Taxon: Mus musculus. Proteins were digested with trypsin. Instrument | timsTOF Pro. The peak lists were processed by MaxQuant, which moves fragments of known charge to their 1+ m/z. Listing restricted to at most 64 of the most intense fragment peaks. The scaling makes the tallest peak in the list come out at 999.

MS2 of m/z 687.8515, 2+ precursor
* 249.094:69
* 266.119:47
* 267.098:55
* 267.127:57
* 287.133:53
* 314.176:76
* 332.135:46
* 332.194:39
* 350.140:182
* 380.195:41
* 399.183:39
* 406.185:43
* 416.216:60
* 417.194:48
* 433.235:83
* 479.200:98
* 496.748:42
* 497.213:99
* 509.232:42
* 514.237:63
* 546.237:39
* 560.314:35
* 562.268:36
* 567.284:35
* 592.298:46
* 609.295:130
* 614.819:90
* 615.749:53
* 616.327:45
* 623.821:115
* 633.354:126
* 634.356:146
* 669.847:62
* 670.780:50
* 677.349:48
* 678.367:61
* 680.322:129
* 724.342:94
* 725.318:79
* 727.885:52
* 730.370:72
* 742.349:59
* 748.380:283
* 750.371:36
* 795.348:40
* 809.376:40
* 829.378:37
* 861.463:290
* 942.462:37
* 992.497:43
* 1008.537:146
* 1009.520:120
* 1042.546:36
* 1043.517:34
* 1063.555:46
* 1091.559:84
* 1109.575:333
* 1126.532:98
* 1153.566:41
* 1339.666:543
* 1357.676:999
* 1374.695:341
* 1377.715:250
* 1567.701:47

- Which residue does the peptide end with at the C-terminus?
  It is lysine (K).

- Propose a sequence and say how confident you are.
  QHTFIDSLTQGK
Confidence: 0.99
Lower-ranked matches: n/a

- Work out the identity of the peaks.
  249.094: b2-NH3, 266.119: b2, 287.133: int. TQG, 332.194: y3, 350.140: b3-NH3, 406.185: b7-H2O²⁺, 416.216: y4-NH3, 417.194: int. DSLT, 433.235: y4, 497.213: b4-NH3, 514.237: b4, 614.819: y11-H2O²⁺, 616.327: y6-NH3, 623.821: y11²⁺, 633.354: y6, 724.342: b6-H2O, 725.318: b6-NH3, 730.370: y7-H2O, 742.349: b6, 748.380: y7, 829.378: b7, 861.463: y8, 942.462: b8, 1008.537: y9, 1043.517: b9, 1091.559: y10-H2O, 1109.575: y10, 1153.566: b10-H2O, 1374.695: parent

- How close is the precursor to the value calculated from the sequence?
  Expected m/z 687.8542; deviation -4.0 ppm.

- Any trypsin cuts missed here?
  No.